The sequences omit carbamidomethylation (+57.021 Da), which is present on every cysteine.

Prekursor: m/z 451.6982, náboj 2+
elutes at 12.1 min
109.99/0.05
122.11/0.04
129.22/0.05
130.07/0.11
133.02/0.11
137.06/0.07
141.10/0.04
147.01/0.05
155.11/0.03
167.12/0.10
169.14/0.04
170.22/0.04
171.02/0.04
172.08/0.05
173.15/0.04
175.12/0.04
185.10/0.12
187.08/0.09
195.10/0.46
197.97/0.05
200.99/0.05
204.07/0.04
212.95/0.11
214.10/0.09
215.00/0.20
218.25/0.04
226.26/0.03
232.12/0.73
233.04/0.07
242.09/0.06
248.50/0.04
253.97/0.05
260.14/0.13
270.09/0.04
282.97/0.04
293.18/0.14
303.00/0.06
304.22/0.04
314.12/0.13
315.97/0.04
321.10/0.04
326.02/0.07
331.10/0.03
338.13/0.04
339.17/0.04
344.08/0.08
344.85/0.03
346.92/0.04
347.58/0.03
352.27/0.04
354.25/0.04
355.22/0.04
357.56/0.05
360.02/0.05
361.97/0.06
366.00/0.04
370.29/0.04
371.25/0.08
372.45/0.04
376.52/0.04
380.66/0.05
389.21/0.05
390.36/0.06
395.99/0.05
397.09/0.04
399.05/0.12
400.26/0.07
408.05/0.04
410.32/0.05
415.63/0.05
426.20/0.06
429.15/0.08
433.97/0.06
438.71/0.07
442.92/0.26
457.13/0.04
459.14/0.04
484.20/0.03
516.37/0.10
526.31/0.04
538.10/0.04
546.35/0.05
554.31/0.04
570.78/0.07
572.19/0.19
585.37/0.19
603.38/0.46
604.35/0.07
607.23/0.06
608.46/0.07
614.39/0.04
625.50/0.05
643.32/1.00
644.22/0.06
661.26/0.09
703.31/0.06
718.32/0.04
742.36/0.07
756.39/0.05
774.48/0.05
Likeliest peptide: CVAEEER[+10.0083] [99%]
Modified residues: a heavy SILAC label on R7 | Chemical formula: C28[13C]6H57N7[15N]4O15S | Matched intensity: 35% | Bonds covered: 5 of 6 | Neutral mass: 901.382 Da | Residues the ladder does not order: none
What each peak is: 133.02: a1, 167.12: y1-H2O, 185.10: y1, 232.12: a2, 242.09: b2-H2O, 260.14: b2, 314.12: y2, 331.10: b3, 442.92: p-H2O++, 572.19: y4, 643.32: y5, 644.22: y5 iso1, 718.32: b6, 742.36: y6

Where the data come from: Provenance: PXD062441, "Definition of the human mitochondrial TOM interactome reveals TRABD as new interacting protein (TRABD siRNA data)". The sample was taken from Homo sapiens. Sample conditions: strain: HEK293 Flp-In T-REx; material: whole cell lysate; medium: SILAC DMEM high glucose with 10% dialyzed FBS; time: 72 h after siRNA transfection; silac mix: TRABD siRNA versus non-targeting siRNA. Cleavage enzyme: trypsin. Instrument and fragmentation method: Orbitrap Ascend, HCD. Fragment masses are of low resolution, good to about 0.5 m/z.